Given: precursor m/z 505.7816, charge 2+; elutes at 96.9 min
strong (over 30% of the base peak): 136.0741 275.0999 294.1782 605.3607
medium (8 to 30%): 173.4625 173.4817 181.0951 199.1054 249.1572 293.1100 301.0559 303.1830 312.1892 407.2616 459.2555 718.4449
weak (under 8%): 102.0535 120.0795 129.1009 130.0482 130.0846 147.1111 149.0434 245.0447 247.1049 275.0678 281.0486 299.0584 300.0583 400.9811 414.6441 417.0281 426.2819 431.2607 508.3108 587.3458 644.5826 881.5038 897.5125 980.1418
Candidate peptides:
#1 [Acetyl]-SYLPTLFK (confidence 99%)
Modified residues: acetylation on the N-terminus | Calculated mass: 1009.5484 Da | Precursor error: +0.2 ppm | Share of listed intensity explained: 75% | Precursor neutral mass: 1009.549 Da
Ions assigned: 147.1111: y1, 294.1782: y2, 407.2616: y3, 508.3108: y4, 605.3607: y5, 303.1830: y5²⁺, 718.4449: y6, 881.5038: y7, 130.0482: b1, 293.1100: b2, 129.1009: y1-H2O, 130.0846: y1-NH3, 587.3458: y5-H2O, 275.0999: b2-H2O, 102.0535: a1, 181.0951: internal-PT-H2O, 199.1054: internal-PT, 312.1892: internal-LPT, 459.2555: internal-PTLF, 120.0795: imm. F, 136.0741: imm. Y

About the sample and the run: The specimen is from Labeo rohita. Experimental condition: material: intestine tissue; treatment: vehicle (PBS injection); time: 48 hours post infection. The proteins had been digested by trypsin. Instrument used: Orbitrap Fusion. Fragmentation used: HCD.